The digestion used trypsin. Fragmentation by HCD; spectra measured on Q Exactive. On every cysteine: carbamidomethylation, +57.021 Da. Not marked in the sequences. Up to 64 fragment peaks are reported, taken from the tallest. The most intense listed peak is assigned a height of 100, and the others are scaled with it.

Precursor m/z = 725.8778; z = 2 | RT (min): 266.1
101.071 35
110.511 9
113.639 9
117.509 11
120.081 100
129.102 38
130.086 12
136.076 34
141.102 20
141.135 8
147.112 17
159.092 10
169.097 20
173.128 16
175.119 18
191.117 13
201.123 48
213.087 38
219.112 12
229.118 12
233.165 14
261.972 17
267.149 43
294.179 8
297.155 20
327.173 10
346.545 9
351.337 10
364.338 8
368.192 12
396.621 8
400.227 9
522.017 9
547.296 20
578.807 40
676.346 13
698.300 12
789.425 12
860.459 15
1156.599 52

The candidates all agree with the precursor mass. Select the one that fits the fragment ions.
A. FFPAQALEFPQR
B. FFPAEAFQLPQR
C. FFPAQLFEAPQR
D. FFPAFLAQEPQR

FFPAQALEFPQR (A). How many b and y ions does each candidate match? 8 for A, 4 for B, 5 for C and 4 for D.

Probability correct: 0.99
Marked peaks: 175.119 y1+ | 400.227 y3+ | 547.296 y4+ | 676.346 y5+ | 789.425 y6+ | 860.459 y7+ | 1156.599 y10+ | 578.807 y10++ | 267.149 a2+ | 297.155 internal-PAQ | 368.192 internal-PAQA | 101.071 immonium Q | 120.081 immonium F